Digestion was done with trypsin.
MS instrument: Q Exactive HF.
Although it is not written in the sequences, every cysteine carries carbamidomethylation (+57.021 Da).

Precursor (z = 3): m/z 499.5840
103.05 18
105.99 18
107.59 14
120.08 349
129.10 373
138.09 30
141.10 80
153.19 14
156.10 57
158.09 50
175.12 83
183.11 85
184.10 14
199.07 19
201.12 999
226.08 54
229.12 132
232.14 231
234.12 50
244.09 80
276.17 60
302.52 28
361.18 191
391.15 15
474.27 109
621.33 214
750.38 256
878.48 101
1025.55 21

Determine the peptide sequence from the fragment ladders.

In neutral form, the 3+ precursor at m/z 499.5840 has a mass of 1495.730 Da.

The y ions, taken from the C-terminus, build up from water plus a proton (19.018):
y1 175.12: +156.10 = R
y2 232.14: +57.02 = G
y3 361.18: +129.04 = E
y4 474.27: +113.09 = L/I
y5 621.33: +147.06 = F
y6 750.38: +129.05 = E
y7 878.48: +128.10 = K
y8 1025.55: +147.07 = F
MH+ minus the last y ion: 471.19 = a gap that this step does not resolve

So far the sequence reads [471.19 Da]FKEFLEGR, with masses in place of the unread parts. L = Leu or Ile.

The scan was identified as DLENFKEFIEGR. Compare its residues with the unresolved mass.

DLEN weighs 471.197, for the gap of 471.19.
Calculated mass 1495.731 Da; observed 1495.730 Da.

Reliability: 0.99
Ions assigned: 120.08: immonium F, 158.09: y1-NH3, 175.12: y1, 201.12: a2, 226.08: int(EN-H2O), 229.12: b2, 232.14: y2, 244.09: int(EN), 276.17: int(FK), 361.18: y3, 474.27: y4, 621.33: y5, 750.38: y6, 878.48: y7, 1025.55: y8